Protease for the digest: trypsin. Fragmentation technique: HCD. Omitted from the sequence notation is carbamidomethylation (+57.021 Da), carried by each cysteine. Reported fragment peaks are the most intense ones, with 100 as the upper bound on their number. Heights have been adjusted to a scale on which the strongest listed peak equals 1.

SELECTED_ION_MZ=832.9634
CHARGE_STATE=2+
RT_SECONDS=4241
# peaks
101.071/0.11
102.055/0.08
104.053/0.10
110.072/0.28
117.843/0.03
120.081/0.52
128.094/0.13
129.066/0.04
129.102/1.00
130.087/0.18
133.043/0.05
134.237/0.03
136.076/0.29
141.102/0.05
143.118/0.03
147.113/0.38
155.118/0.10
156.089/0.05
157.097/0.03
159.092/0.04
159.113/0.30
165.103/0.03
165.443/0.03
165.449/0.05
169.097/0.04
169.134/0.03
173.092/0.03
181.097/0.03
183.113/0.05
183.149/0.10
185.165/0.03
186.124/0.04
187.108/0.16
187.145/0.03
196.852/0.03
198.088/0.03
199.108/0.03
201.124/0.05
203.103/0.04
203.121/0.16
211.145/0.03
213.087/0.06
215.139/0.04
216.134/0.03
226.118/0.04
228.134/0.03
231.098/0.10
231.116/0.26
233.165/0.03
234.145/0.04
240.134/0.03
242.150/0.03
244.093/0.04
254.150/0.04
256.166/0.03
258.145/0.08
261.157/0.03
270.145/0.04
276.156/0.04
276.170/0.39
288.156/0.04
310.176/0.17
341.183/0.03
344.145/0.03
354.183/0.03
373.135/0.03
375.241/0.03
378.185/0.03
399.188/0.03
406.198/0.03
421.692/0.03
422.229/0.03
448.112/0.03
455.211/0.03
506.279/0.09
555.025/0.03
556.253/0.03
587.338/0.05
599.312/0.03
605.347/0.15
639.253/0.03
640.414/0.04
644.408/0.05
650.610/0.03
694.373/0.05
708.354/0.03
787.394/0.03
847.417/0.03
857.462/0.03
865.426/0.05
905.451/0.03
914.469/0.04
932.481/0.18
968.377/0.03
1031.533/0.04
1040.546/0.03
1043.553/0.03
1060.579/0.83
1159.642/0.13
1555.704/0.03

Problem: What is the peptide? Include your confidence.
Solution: VMFKVPGFDRVLEK
Confidence: very high, 99%
Could also be: none in contention

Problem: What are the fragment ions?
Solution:
y1	147.113
y2	276.156
y5	644.408
y9	1060.579
y10	1159.642
b2	231.116
b3	378.185
b4	506.279
b5	605.347
y1-H2O	129.102
y1-NH3	130.087
y2-H2O	258.145
y9-NH3	1043.553
b5-H2O	587.338
a2	203.121
int(VPG)	254.150
int(FKV)	375.241
imm(E)	102.055
imm(M)	104.053
imm(F)	120.081

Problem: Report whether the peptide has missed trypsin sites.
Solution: 2, C-terminal to K4 and R10.

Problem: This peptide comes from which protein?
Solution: Acyl-coenzyme A thioesterase 13 (Acot13, Q9CQR4), residues 14 to 27.

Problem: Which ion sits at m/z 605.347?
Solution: m/z 605.347 is b5: the first 5 residues (VMFKV), charge 1+.